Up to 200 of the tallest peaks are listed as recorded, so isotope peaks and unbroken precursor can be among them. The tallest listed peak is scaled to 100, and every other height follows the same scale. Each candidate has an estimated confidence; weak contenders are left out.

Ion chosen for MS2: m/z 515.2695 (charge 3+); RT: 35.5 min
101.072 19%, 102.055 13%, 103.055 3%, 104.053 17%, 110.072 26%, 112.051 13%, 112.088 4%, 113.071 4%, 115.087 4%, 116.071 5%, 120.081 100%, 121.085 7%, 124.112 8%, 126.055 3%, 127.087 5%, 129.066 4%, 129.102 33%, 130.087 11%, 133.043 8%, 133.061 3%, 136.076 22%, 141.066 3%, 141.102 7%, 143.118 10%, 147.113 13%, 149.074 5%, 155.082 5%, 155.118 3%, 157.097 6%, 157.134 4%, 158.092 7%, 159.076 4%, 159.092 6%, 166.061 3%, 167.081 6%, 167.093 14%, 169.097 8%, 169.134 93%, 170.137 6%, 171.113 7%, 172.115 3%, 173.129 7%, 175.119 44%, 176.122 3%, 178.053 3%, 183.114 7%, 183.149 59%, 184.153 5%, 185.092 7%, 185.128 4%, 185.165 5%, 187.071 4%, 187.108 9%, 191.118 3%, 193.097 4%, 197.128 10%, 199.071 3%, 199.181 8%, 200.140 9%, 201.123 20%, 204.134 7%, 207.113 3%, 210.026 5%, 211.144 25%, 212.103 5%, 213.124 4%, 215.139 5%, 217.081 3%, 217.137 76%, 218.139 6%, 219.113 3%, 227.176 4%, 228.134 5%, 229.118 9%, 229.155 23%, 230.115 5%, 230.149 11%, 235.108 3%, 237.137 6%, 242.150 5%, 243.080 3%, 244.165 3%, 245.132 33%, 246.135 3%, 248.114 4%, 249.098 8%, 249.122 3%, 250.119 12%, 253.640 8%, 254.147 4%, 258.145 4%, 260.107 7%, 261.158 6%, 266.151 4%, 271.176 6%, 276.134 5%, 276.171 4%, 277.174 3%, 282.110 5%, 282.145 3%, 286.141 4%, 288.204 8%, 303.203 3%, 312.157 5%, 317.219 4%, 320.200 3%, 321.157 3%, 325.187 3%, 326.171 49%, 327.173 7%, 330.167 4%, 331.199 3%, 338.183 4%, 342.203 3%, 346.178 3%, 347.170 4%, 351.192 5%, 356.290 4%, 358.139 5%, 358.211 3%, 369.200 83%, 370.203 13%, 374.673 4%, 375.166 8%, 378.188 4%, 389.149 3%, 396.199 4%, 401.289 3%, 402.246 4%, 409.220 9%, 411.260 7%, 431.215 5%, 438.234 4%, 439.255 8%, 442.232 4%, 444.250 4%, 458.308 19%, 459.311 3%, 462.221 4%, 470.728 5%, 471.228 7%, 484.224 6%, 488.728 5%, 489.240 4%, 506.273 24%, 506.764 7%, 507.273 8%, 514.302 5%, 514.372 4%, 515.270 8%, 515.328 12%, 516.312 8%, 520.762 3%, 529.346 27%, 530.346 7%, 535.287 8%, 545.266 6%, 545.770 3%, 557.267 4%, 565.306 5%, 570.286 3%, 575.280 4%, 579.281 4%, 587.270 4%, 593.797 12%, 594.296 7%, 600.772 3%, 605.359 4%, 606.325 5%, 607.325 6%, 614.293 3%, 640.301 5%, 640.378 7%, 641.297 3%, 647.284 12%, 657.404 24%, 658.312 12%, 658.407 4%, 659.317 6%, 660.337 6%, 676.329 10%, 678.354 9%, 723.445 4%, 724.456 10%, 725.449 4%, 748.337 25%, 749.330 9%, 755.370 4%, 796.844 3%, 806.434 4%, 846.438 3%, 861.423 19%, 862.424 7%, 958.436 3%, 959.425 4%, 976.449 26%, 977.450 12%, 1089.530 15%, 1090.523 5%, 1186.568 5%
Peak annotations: y1 +R at 175.119; y2 +H[Carbamidomethyl] at 369.200; y3 +D at 484.224; y4 +Y at 647.284; y5 +T at 748.337; y5^2 at 374.673; y6 +I at 861.423; y6^2 at 431.215; y7 +D at 976.449; y7^2 at 488.728; y8 +L at 1089.530; y8^2 at 545.266; y9^2 +P at 593.797; y9^3 at 396.199; b2 +LM at 245.132; b3 +L at 358.211; y1-17 at 158.092; y2-18 at 351.192; y7-18 at 958.436; y7-17 at 959.425; a2 at 217.137; p^3 at 515.270; internal-DIT-18 at 312.157; internal-PLD at 326.171; internal-DIT at 330.167; internal-LDI at 342.203; internal-LPLD at 439.255; imm. M at 104.053; imm. H at 110.072; imm. R-17 at 112.088; imm. Y at 136.076; y1+i at 176.122; a2+i at 218.139; b2+i at 246.135; internal-PLD+i at 327.173; y2+i at 370.203; y8^2+i at 545.770; y9^2+i at 594.296; y6+i at 862.424; y7+i at 977.450
Possible sequences:
* LMLPLDITYDH[Carbamidomethyl]R (confidence 0.90)
Mods: carbamidomethylation on H11 | Calculated mass: 1542.7864 Da | Precursor error: +0.1 ppm | Intensity explained: 32% | Bonds covered: 10 of 11 | Order not shown by the fragments: L1-M2

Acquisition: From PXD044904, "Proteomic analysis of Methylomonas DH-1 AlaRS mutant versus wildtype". The biological material was derived from Methylomonas sp. Sample details: strain: DH-1; material: cells; medium: nitrate mineral salts medium with 20% methane. The digesting enzyme was trypsin. Run on Q Exactive Plus, fragmented with HCD.